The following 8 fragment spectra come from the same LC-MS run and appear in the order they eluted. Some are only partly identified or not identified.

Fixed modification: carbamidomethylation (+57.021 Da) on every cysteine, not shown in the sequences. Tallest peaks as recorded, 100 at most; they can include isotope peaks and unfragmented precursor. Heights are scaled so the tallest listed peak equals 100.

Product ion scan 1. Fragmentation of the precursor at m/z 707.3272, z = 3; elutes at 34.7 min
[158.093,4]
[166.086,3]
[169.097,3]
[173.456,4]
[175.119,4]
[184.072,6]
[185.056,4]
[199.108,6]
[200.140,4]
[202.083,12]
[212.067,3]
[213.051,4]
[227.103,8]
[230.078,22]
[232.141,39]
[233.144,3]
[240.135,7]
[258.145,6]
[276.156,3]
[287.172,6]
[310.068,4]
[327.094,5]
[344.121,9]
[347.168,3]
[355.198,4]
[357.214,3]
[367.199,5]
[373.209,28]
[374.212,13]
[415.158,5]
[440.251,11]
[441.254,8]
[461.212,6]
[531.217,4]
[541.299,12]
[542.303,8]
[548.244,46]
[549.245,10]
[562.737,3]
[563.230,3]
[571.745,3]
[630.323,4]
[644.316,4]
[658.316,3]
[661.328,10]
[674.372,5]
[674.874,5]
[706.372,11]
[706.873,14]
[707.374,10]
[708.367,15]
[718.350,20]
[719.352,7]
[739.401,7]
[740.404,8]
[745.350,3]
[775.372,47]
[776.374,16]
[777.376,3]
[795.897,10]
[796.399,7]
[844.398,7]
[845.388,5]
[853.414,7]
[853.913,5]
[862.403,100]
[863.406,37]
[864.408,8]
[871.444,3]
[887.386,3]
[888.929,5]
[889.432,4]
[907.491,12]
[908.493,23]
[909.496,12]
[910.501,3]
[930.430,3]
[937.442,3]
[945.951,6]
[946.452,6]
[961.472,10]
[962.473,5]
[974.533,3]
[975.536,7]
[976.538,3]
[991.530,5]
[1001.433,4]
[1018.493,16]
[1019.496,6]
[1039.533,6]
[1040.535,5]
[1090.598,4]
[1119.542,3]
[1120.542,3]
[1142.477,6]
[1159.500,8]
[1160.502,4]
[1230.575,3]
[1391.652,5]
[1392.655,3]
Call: NDNADGK(me)GTNTGVSGGISNDGR [85%] or another sequence or form [15%]
Mods: methylation on K7
Calculated mass: 2118.9526 Da
Source protein: Fusobacterium outer membrane protein family (HMPREF0397_1154, D5RD69)
Species: Fusobacterium nucleatum
Measured neutral mass: 2118.960 Da
Assigned peaks:
ion	m/z
y1 +R	175.119
y2 +G	232.141
y3 +D	347.168
y4 +N	461.212
y5 +S	548.244
y6 +I	661.328
y7 +G	718.350
y8 +G	775.372
y9 +S	862.403
y10 +V	961.472
y11 +G	1018.493
y12 +T	1119.542
y15 +GTN	1391.652
y17^2+ +GK(me)	795.897
y18^2+ +D	853.414
y19^2+ +A	888.929
y20^2+ +N	945.951
b2 +ND	230.078
b3 +N	344.121
b4 +A	415.158
b9	887.386
b10 +N	1001.433
b12 +TG	1159.500
y1-NH3	158.093
y5-NH3	531.217
y9-H2O	844.398
y20-NH3^2+	937.442
b2-H2O	212.067
b2-NH3	213.051
b3-NH3	327.094
b12-NH3	1142.477
b12-NH3^2+	571.745
a2	202.083
int(GK(me))	200.140
int(TGV-H2O)	240.135
int(TGV)	258.145
y2 M+1	233.144
y5 M+1	549.245
y7 M+1	719.352
y8 M+1	776.374
y8 M+2	777.376
y17^2+ M+1	796.399
y18^2+ M+1	853.913
y9 M+1	863.406
y9 M+2	864.408
y19^2+ M+1	889.432
y20^2+ M+1	946.452
y10 M+1	962.473
y11 M+1	1019.496
y12 M+1	1120.542
b12 M+1	1160.502
y15 M+1	1392.655

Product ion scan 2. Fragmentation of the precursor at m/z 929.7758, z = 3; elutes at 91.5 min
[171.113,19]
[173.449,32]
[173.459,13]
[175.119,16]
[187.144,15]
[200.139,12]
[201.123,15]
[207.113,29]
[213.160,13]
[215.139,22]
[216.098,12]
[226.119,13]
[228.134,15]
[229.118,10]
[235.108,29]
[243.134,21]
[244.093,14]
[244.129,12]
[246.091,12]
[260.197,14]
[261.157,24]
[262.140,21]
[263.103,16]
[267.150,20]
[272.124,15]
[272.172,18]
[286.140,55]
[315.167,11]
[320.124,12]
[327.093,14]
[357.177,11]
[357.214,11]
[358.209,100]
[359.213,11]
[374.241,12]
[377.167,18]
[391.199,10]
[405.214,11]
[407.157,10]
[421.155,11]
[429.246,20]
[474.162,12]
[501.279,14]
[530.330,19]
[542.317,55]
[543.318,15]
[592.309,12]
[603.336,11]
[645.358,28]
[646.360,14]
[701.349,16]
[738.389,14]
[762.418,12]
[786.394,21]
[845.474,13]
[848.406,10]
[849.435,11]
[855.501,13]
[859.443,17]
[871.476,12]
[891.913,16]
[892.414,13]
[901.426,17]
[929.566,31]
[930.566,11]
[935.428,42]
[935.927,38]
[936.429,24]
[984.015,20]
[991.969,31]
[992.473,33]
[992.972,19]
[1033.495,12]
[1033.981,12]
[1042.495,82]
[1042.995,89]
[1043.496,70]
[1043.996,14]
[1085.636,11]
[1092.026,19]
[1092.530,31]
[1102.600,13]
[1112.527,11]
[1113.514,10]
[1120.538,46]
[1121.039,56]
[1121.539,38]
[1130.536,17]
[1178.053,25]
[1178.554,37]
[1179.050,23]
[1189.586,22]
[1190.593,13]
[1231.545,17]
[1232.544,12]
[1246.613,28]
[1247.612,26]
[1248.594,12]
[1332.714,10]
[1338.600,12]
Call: LGDFN(deam)GVTLSSGYNISENNFDNRPR [85%] or LGDFNGVTLSSGYNISENNFDNRPR as its M+1 isotope [10%]
Mods: deamidation on N5
Calculated mass: 2786.2896 Da
Source protein: TolC family protein (HMPREF0397_1344, D5RDQ9)
Species: Fusobacterium nucleatum
Measured neutral mass: 2786.306 Da
Assigned peaks for the leading candidate:
ion	m/z
y1 +R	175.119
y2 +P	272.172
y4 +NR	542.317
y15^2+	891.913
y16^2+ +S	935.428
y17^2+ +L	991.969
y18^2+ +T	1042.495
y19^2+ +V	1092.026
y20^2+ +G	1120.538
y21^2+ +N(deam)	1178.053
b2 +LG	171.113
b3 +D	286.140
b11	1092.530
y6-H2O	786.394
y10-NH3	1231.545
y18-H2O^2+	1033.495
y18-NH3^2+	1033.981
b9-NH3	901.426
int(N(deam)GV)	272.124
int(NIS)	315.167
int(GDF)	320.124
int(YNI)	391.199
y4 M+1	543.318
y15^2+ M+1	892.414
y16^2+ M+1	935.927
y16^2+ M+2	936.429
y17^2+ M+1	992.473
y17^2+ M+2	992.972
y18^2+ M+1	1042.995
y18^2+ M+2	1043.496
y18^2+ M+3	1043.996
y20^2+ M+1	1121.039
y20^2+ M+2	1121.539
y21^2+ M+1	1178.554
y21^2+ M+2	1179.050
y10-NH3 M+1	1232.544

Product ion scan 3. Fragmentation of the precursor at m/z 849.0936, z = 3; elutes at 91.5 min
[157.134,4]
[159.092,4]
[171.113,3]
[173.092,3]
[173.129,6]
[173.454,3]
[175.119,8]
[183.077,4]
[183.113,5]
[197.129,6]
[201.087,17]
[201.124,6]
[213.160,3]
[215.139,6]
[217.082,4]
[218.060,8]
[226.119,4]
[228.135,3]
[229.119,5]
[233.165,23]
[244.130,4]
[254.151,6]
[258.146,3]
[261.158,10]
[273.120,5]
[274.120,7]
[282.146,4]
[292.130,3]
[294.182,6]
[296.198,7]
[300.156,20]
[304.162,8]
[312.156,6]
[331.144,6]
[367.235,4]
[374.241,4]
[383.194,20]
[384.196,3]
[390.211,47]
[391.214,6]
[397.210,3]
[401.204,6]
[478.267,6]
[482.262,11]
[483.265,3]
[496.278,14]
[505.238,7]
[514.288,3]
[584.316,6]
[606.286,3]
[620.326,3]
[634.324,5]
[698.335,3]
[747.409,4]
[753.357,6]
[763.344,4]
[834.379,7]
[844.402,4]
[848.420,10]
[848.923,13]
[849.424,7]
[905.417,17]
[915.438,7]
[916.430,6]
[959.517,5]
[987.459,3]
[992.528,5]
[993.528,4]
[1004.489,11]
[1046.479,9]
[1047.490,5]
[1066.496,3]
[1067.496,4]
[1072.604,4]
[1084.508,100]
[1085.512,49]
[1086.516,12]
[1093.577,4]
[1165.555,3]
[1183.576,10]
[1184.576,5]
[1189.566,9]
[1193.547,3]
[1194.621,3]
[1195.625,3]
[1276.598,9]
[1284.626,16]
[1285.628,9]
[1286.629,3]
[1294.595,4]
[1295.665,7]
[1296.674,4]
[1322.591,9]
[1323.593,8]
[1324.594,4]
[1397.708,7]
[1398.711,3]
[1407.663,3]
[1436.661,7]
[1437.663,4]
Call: CGINSALTGNFLTTTGTTIETDKK as its M+2 isotope [70%] or CGINSALTGN(deam)FLTTTGTTIETDKK as its M+1 isotope [15%] or CGIN(deam)SALTGNFLTTTGTTIETDKK as its M+1 isotope [5%]
Source protein: Biotin synthase (bioB, Q8REU0)
Species: Fusobacterium nucleatum
Measured neutral mass: 2544.259 Da (M+2 peak)
Assigned peaks for the leading candidate:
ion	m/z
y5	620.326
y9	992.528
y10 +T	1093.577
y11 +T	1194.621
y12 +T	1295.665
b2 +CG	218.060
b3 +I	331.144
b7-H2O	698.335
y9 M+1	993.528
y11 M+1	1195.625
y12 M+1	1296.674

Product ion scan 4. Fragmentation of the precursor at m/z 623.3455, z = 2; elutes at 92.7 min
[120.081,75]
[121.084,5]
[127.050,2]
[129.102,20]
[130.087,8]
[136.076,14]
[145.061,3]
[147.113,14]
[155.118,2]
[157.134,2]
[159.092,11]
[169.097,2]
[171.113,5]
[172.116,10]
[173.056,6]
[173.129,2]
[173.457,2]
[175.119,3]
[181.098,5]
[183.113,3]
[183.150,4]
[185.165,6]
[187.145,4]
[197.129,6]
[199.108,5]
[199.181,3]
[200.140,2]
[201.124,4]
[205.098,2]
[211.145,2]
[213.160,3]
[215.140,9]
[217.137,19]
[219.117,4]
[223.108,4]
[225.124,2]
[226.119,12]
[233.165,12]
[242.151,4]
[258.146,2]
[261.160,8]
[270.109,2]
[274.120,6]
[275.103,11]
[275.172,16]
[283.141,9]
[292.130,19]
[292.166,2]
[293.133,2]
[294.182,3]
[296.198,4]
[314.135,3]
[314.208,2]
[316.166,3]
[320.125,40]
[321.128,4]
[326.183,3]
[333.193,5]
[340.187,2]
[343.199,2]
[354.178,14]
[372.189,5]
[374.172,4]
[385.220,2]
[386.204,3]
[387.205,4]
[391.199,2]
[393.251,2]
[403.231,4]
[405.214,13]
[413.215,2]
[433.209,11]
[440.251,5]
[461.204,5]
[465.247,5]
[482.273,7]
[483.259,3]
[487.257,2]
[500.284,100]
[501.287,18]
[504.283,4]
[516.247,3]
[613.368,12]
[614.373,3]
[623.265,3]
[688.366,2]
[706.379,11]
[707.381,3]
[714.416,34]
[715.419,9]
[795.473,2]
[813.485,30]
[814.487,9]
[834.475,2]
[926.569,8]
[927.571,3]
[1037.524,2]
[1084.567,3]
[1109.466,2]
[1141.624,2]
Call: N(deam)GFLVTLPQGAK [99%]
Mods: deamidation on N1
Calculated mass: 1244.6765 Da
Source protein: Porphobilinogen deaminase (hemC, D5RAQ3)
Species: Fusobacterium nucleatum
Measured neutral mass: 1244.676 Da
Assigned peaks:
ion	m/z
y1 +K	147.113
y3 +GA	275.172
y4 +Q	403.231
y5 +P	500.284
y6 +L	613.368
y7 +T	714.416
y8 +V	813.485
y9 +L	926.569
b2 +N(deam)G	173.056
b3 +F	320.125
b4 +L	433.209
y1-H2O	129.102
y1-NH3	130.087
y2-H2O	200.140
y2-NH3	201.124
y3-NH3	258.146
y4-H2O	385.220
y4-NH3	386.204
y5-NH3	483.259
y8-H2O	795.473
a2	145.061
a3	292.130
a4	405.214
int(LP-CO)	183.150
int(LV-CO)	185.165
int(TL-CO)	187.145
int(TL-H2O)	197.129
int(GF)	205.098
int(LP)	211.145
int(LV)	213.160
int(TL)	215.140
int(PQ)	226.119
int(FL-CO)	233.165
int(FL)	261.160
int(PQG)	283.141
int(LVT-H2O)	296.198
int(LVT)	314.208
int(PQGA)	354.178
int(TLPQ)	440.251
immonium F	120.081
immonium F M+1	121.084
a3 M+1	293.133
b3 M+1	321.128
y5 M+1	501.287
y6 M+1	614.373
y7 M+1	715.419
y8 M+1	814.487
y9 M+1	927.571

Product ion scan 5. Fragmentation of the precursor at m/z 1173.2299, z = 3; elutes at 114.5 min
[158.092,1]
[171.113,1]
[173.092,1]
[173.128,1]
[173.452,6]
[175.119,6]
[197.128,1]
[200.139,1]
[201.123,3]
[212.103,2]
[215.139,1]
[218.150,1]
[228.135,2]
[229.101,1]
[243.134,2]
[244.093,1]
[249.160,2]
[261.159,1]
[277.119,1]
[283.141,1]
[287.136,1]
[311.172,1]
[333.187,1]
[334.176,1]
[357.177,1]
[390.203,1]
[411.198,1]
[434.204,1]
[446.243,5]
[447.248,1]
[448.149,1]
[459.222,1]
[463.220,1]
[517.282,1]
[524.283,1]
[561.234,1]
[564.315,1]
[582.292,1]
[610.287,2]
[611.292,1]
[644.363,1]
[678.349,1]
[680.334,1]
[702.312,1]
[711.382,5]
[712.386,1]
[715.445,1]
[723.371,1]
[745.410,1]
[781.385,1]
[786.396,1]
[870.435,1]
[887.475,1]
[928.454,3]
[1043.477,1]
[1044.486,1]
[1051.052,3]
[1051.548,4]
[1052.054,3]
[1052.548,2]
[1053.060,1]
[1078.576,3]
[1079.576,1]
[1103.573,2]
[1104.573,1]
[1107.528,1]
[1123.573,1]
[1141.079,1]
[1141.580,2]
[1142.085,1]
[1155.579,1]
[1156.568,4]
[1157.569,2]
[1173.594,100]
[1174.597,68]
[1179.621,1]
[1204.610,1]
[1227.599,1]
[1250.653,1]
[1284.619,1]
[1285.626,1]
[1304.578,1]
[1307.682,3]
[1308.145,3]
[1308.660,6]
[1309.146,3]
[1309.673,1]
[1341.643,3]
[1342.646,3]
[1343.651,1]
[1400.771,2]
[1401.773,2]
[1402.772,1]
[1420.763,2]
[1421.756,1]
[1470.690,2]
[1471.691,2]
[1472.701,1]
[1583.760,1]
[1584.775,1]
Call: LYPNAQLGKDDLAMM(ox)QQLEGGALDFTFAETGR as its M+1 isotope [35%] or LYPNAQLGKDDLAM(ox)MQQLEGGALDFTFAETGR as its M+1 isotope [35%] or LYPN(deam)AQLGKDDLAM(ox)MQQLEGGALDFTFAETGR [10%] or another sequence or form [20%]
Measured neutral mass: 3516.668 Da (M+1 peak)
Assigned peaks for the leading candidate:
ion	m/z
y1 +R	175.119
y3 +TG	333.187
y6 +FAE	680.334
y7 +T	781.385
y8 +F	928.454
y9 +D	1043.477
y10 +L	1156.568
y11 +A	1227.599
y12 +G	1284.619
y13 +G	1341.643
y14 +E	1470.690
y15 +L	1583.760
y1-NH3	158.092
a2	249.160
int(EGG)	244.093
int(PNA)	283.141
int(LEGG)	357.177
int(PNAQ)	411.198
int(PNAQL)	524.283
y9 M+1	1044.486
y10 M+1	1157.569
y12 M+1	1285.626
y13 M+1	1342.646
y13 M+2	1343.651
y14 M+1	1471.691
y14 M+2	1472.701
y15 M+1	1584.775

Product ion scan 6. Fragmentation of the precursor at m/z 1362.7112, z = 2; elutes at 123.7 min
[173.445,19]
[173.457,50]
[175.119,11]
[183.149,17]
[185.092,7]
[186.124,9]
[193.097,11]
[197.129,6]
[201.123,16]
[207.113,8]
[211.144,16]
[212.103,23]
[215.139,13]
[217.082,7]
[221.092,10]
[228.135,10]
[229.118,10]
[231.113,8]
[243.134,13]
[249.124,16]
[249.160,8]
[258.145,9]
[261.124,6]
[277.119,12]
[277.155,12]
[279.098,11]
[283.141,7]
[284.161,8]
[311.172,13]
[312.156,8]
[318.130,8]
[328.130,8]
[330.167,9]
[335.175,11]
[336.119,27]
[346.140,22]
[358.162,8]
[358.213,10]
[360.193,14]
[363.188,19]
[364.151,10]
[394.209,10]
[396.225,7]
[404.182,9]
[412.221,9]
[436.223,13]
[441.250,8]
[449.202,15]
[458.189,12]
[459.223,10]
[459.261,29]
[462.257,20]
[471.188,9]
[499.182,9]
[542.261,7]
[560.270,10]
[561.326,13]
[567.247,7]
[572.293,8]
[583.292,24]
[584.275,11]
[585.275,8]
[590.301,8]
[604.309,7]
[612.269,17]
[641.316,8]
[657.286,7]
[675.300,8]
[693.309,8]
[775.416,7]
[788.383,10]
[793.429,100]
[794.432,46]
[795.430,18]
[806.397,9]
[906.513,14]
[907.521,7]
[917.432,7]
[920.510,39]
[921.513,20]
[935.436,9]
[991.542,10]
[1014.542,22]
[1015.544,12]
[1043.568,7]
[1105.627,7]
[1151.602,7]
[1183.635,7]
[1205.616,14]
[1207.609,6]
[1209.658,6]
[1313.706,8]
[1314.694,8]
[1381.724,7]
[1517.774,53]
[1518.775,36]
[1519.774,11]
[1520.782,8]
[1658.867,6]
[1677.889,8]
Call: EFSLTDLEILNDDLGKPYVVVSEK as its M+1 isotope [90%]
Mods: none
Calculated mass: 2722.3953 Da
Source protein: Holo-[acyl-carrier-protein] synthase (acpS, Q8RDZ7)
Species: Fusobacterium nucleatum
Measured neutral mass: 2723.408 Da (M+1 peak)
Assigned peaks:
ion	m/z
y3 +SEK	363.188
y4 +V	462.257
y5 +V	561.326
y8 +PYV	920.510
y10 +GK	1105.627
b2 +EF	277.119
b3 +S	364.151
b6 +LTD	693.309
b7 +L	806.397
b8 +E	935.436
y2-H2O	258.145
y15-NH3	1658.867
b3-H2O	346.140
b4-H2O	459.223
b5-H2O	560.270
b6-H2O	675.300
b7-H2O	788.383
b8-H2O	917.432
a2	249.124
y8 M+1	921.513

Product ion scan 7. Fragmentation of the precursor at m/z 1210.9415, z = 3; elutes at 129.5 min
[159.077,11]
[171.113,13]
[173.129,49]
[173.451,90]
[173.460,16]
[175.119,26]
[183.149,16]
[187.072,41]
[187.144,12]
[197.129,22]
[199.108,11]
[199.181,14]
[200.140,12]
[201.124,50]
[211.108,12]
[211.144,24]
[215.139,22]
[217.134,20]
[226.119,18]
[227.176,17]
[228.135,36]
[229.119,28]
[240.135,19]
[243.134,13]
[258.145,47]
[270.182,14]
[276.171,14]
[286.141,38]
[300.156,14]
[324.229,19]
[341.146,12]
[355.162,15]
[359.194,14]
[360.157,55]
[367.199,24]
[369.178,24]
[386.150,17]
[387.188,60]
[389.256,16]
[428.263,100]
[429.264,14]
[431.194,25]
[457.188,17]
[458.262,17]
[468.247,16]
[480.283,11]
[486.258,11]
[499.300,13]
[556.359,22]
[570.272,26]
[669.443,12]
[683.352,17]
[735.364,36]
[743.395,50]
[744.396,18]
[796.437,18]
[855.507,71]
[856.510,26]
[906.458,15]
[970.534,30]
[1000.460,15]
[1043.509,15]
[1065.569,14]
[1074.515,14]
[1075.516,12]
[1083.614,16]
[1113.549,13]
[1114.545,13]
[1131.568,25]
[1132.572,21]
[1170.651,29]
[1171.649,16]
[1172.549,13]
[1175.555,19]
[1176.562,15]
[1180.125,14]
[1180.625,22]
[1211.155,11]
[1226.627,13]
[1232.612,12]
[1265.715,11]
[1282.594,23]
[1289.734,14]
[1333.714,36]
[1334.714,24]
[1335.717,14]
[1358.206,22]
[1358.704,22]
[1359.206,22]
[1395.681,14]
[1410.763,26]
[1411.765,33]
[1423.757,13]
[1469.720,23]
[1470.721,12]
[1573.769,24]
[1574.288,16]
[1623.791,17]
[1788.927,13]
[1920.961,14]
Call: SIGEVPFDAPCGAALLLMNNNIYSIN(deam)GEIKPGVR [90%]
Mods: deamidation on N26
Calculated mass: 3629.8222 Da
Source protein: Cyclically-permuted mutarotase family protein (HMPREF0397_0509, D5RBC4)
Species: Fusobacterium nucleatum
Measured neutral mass: 3629.803 Da
Assigned peaks:
ion	m/z
y1 +R	175.119
y4 +PGV	428.263
y5 +K	556.359
y6 +I	669.443
y8 +GE	855.507
y9 +N(deam)	970.534
y10 +I	1083.614
y11 +S	1170.651
y12 +Y	1333.714
y16	1788.927
y25^2+	1358.206
b2 +SI	201.124
b3 +G	258.145
b4 +E	387.188
b5 +V	486.258
b3-H2O	240.135
b4-H2O	369.178
b5-H2O	468.247
a2	173.129
a4	359.194
a5	458.262
int(GEV)	286.141
int(IGE)	300.156
int(PFD)	360.157
int(APCG)	386.150
int(PFDA)	431.194
int(PCGAA)	457.188
int(PCGAAL)	570.272
y4 M+1	429.264
y8 M+1	856.510
y11 M+1	1171.649
y12 M+1	1334.714
y12 M+2	1335.717
y25^2+ M+1	1358.704
y25^2+ M+2	1359.206

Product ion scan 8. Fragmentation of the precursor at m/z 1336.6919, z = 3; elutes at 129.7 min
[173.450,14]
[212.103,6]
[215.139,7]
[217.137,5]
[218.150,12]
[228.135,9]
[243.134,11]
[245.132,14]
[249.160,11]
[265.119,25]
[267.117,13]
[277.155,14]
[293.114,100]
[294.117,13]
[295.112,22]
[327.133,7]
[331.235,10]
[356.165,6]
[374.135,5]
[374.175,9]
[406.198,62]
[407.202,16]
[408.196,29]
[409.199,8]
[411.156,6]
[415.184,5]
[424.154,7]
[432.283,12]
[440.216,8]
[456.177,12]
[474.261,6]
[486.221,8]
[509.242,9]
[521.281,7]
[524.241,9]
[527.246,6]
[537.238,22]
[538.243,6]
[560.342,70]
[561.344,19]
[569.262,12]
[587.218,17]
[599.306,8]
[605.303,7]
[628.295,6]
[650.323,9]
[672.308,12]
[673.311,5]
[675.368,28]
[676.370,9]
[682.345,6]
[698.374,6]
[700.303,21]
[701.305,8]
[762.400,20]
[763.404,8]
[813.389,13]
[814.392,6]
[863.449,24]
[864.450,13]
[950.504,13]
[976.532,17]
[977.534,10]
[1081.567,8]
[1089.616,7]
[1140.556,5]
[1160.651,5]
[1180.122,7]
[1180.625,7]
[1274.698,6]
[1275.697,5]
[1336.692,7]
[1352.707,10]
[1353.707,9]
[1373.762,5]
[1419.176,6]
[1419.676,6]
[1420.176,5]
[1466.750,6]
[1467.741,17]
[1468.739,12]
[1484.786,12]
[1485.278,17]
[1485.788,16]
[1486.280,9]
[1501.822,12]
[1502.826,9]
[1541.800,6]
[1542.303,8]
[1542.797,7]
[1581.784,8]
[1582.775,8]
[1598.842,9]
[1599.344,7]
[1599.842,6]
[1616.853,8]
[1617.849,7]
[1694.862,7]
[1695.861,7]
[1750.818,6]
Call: YEIMYIINPTVLEEGREELVNQVNALLTSN(deam)GATIAK as its M+1 isotope [90%]
Mods: deamidation on N30
Calculated mass: 4006.0609 Da
Source protein: Small ribosomal subunit protein bS6 (rpsF, Q8RIE3)
Species: Fusobacterium nucleatum
Measured neutral mass: 4007.054 Da (M+1 peak)
Assigned peaks:
ion	m/z
y2 +AK	218.150
y3 +I	331.235
y4 +T	432.283
y6 +GA	560.342
y7 +N(deam)	675.368
y8 +S	762.400
y9 +T	863.449
y10 +L	976.532
y11 +L	1089.616
y12 +A	1160.651
y13 +N	1274.698
y14 +V	1373.762
y15 +Q	1501.822
b2 +YE	293.114
b3 +I	406.198
b4 +M	537.238
b5 +Y	700.303
b6 +I	813.389
y15-NH3	1484.786
a2	265.119
a4	509.242
a5	672.308
int(NP)	212.103
int(LT)	215.139
int(IM-CO)	217.137
int(IN)	228.135
int(EI)	243.134
int(IM)	245.132
int(YI-CO)	249.160
int(MY-CO)	267.117
int(YI)	277.155
int(MY)	295.112
int(EIM-H2O)	356.165
int(EIM)	374.175
int(IMY)	408.196
int(IMYI)	521.281
b2 M+1	294.117
b3 M+1	407.202
int(IMY) M+1	409.199
b4 M+1	538.243
y6 M+1	561.344
a5 M+1	673.311
y7 M+1	676.370
b5 M+1	701.305
y8 M+1	763.404
b6 M+1	814.392
y9 M+1	864.450
y10 M+1	977.534
y13 M+1	1275.697
y15-NH3 M+1	1485.788
y15 M+1	1502.826

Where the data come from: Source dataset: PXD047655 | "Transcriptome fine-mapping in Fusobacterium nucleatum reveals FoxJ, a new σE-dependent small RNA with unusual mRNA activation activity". The sample was sourced from Fusobacterium nucleatum subsp. nucleatum ATCC 23726. The sample: strain: ATCC 23726; material: cells; genome: NZ_CP028109.1. Digested with trypsin. Precursors were fragmented using HCD; instrument: Orbitrap Fusion.